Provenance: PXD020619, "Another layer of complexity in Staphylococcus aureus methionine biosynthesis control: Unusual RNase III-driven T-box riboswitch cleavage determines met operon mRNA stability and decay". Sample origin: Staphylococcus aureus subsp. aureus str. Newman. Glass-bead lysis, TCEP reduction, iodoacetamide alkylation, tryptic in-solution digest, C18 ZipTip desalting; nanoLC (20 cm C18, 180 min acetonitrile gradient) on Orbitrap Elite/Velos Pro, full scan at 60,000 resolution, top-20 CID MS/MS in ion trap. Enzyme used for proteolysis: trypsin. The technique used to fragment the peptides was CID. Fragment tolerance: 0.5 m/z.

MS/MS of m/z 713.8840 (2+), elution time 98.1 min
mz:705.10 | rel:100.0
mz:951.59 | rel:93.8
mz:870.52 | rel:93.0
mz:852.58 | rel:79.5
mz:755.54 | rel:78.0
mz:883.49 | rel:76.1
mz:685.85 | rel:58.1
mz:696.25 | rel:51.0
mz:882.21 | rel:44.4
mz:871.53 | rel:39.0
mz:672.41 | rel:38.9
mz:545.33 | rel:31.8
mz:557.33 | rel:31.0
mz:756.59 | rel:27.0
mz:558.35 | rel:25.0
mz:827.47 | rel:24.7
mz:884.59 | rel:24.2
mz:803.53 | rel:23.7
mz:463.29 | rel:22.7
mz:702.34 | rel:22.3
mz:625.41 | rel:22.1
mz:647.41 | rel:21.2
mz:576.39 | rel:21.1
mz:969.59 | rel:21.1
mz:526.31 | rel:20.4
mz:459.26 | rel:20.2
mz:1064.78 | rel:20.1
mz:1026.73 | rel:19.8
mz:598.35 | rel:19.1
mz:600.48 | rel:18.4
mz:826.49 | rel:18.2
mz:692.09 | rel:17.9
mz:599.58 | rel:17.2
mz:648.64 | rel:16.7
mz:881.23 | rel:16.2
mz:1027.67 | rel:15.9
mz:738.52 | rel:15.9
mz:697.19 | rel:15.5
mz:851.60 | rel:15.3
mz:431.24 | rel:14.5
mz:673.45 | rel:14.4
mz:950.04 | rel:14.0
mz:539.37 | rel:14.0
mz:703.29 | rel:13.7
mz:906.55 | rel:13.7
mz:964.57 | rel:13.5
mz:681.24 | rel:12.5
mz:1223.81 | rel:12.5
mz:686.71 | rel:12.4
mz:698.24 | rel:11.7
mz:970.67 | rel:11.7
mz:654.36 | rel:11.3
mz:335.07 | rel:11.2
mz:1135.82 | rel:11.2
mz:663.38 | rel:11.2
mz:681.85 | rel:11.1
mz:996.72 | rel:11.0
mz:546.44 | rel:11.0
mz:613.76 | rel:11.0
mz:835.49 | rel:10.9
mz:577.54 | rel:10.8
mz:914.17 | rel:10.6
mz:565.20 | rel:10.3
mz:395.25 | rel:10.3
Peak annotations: 335.07 = y2 +M(cam)K, 545.33 = y4 +PL, 755.54 = y6 +PL, 870.52 = y7 +D, 969.59 = y8 +V, 1026.73 = y9 +G, 557.33 = b6, 672.41 = b7 +D, 431.24 = y3-NH3, 539.37 = b6-H2O, 654.36 = b7-H2O, 705.10 = parent-H2O²⁺, 546.44 = y4 M+1, 673.45 = b7 M+1, 756.59 = y6 M+1, 871.53 = y7 M+1, 970.67 = y8 M+1, 1027.67 = y9 M+1
Best candidate: IADTGVDPLPLM(cam)K
Confidence in the match: low
Alternatives: IADTGVDPLPLMK(cam) - very low
Measured neutral mass: 1425.753 Da